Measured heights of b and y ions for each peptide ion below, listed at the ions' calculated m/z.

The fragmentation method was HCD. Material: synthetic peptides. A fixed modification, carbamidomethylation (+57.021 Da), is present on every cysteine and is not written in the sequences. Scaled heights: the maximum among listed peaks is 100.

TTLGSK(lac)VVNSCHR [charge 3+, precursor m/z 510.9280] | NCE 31
	156.59  1 y2²⁺
	203.10  100 b2
	236.61  1 y3²⁺
	312.18  21 y2
	316.19  7 b3
	330.68  1 b6²⁺
	380.22  8 b7²⁺
	429.75  3 b8²⁺
	530.29  1 b10²⁺
	608.30  36 y10²⁺
	660.36  2 b6
	678.83  5 b12²⁺
	759.42  1 b7
	1215.59  2 y10

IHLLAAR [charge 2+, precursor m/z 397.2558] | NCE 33
	175.12  23 y1
	246.16  3 y2
	251.15  54 b2
	317.19  10 y3
	340.71  39 y6²⁺
	364.23  9 b3
	430.28  56 y4
	543.36  100 y5
	680.42  7 y6

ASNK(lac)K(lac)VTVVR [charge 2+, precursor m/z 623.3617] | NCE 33
	159.08  7 b2
	175.12  35 y1
	273.12  4 b3
	274.19  22 y2
	373.26  17 y3
	473.24  21 b4
	474.30  62 y4
	487.31  14 y7²⁺
	544.33  7 y8²⁺
	573.37  86 y5
	773.49  100 y6
	973.60  35 y7
	1071.60  3 b9
	1087.65  15 y8
	1174.68  2 y9

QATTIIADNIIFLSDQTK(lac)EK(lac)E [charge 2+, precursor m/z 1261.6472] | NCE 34
	200.10  9 b2
	348.18  100 y2
	477.22  10 y3
	515.28  21 b5
	677.34  18 y4
	814.43  9 b8
	928.47  21 b9
	1023.54  27 b18²⁺
	1041.56  15 b10

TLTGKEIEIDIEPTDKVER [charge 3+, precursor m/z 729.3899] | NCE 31
	175.12  26 y1
	202.12  2 y3²⁺
	215.14  100 b2
	304.16  7 y2
	374.20  1 y6²⁺
	422.73  21 y7²⁺
	531.32  17 y4
	543.79  1 y9²⁺
	550.80  4 b10²⁺
	630.35  36 b6
	657.85  5 y11²⁺
	671.86  6 b12²⁺
	743.43  7 b7
	770.91  10 b14²⁺
	828.42  1 b15²⁺
	843.43  17 y14²⁺
	844.45  57 y7
	872.47  7 b8
	892.47  1 b16²⁺
	907.48  5 y15²⁺
	935.99  14 y16²⁺
	985.56  6 b9
	986.52  13 y17²⁺
	1006.53  3 b18²⁺
	1086.58  4 y9
	1100.58  18 b10
	1201.61  1 y10

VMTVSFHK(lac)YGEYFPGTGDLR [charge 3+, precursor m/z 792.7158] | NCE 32
	175.12  8 y1
	202.12  1 y3²⁺
	231.12  15 b2
	288.20  45 y2
	332.16  6 b3
	358.19  31 y7²⁺
	403.23  2 y3
	431.23  1 b4
	431.72  3 y8²⁺
	460.25  4 y4
	513.26  1 y9²⁺
	518.26  1 b5
	561.30  9 y5
	583.29  1 b9²⁺
	606.29  1 y11²⁺
	611.80  1 b10²⁺
	618.32  17 y6
	665.33  1 b6
	676.32  4 b11²⁺
	687.82  1 y12²⁺
	715.37  100 y7
	757.85  1 b12²⁺
	787.88  1 y13²⁺
	802.39  3 b7
	831.39  2 b13²⁺
	856.41  1 y14²⁺
	862.44  16 y8
	908.42  1 b15²⁺
	929.94  2 y15²⁺
	973.46  4 y16²⁺
	1002.51  5 b8
	1022.99  1 y17²⁺
	1025.51  10 y9
	1073.52  5 y18²⁺
	1101.51  1 b19²⁺
	1139.04  2 y19²⁺
	1154.55  1 y10
	1165.57  3 b9
	1211.57  5 y11
	1222.59  1 b10
	1351.64  13 b11
	1374.63  6 y12
	1514.70  6 b12
	1574.75  1 y13
	1661.77  1 b13
	1945.91  1 y16

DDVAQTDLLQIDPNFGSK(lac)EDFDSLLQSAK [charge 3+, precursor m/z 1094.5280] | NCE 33
	147.11  18 y1
	218.15  23 y2
	231.06  17 b2
	305.18  81 y3
	330.13  80 b3
	401.17  42 b4
	433.24  68 y4
	529.23  20 b5
	546.32  64 y5
	630.27  20 b6
	659.41  20 y6
	726.86  7 y12²⁺
	745.30  36 b7
	746.44  67 y7
	858.38  52 b8
	861.47  50 y8
	872.43  19 y15²⁺
	971.47  38 b9
	977.97  61 y17²⁺
	1008.54  62 y9
	1035.49  12 y18²⁺
	1099.53  14 b10
	1123.56  97 y10
	1212.60  15 y21²⁺
	1212.61  15 b11
	1252.61  100 y11
	1452.72  38 y12
	1539.75  26 y13
	1596.78  75 y14
	1743.84  22 y15
	1954.94  16 y17

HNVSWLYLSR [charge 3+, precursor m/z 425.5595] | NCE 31
	175.12  79 y1
	252.11  18 b2
	262.15  40 y2
	269.65  3 y4²⁺
	312.65  14 b5²⁺
	326.19  6 y5²⁺
	351.18  12 b3
	369.19  9 b6²⁺
	375.24  71 y3
	438.21  29 b4
	538.30  100 y4
	624.29  54 b5
	651.38  14 y5
	737.37  40 b6
	837.46  2 y6

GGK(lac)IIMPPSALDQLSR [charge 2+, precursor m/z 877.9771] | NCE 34
	115.05  1 b2
	175.12  5 y1
	262.15  1 y2
	315.17  65 b3
	375.24  1 y3
	428.25  25 b4
	493.77  2 y9²⁺
	503.29  15 y4
	541.33  8 b5
	542.29  9 y10²⁺
	618.32  2 y5
	672.37  2 b6
	731.40  2 y6
	802.44  2 y7
	889.47  5 y8
	986.53  9 y9
	1024.55  1 b10
	1083.58  100 y10
	1214.62  31 y11
	1327.70  24 y12
	1440.79  6 y13

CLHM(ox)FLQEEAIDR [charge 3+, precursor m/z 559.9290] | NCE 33
	175.12  94 y1
	202.12  3 y3²⁺
	290.15  33 y2
	403.23  31 y3
	474.27  83 y4
	603.31  64 y5
	732.35  100 y6
	860.41  40 y7
	973.49  4 y8

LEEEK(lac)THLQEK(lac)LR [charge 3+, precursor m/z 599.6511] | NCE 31
	175.12  39 y1
	243.13  89 b2
	288.20  1 y2
	351.17  1 b5²⁺
	429.76  5 y6²⁺
	470.22  3 b7²⁺
	488.32  4 y3
	498.29  52 y7²⁺
	526.77  1 b8²⁺
	548.81  15 y8²⁺
	617.36  6 y4
	648.87  28 y9²⁺
	655.32  4 b10²⁺
	713.39  37 y10²⁺
	745.42  24 y5
	777.91  100 y11²⁺
	842.43  64 y12²⁺
	858.50  27 y6
	995.56  19 y7
	1096.61  18 y8
	1296.73  4 y9
	1309.63  1 b10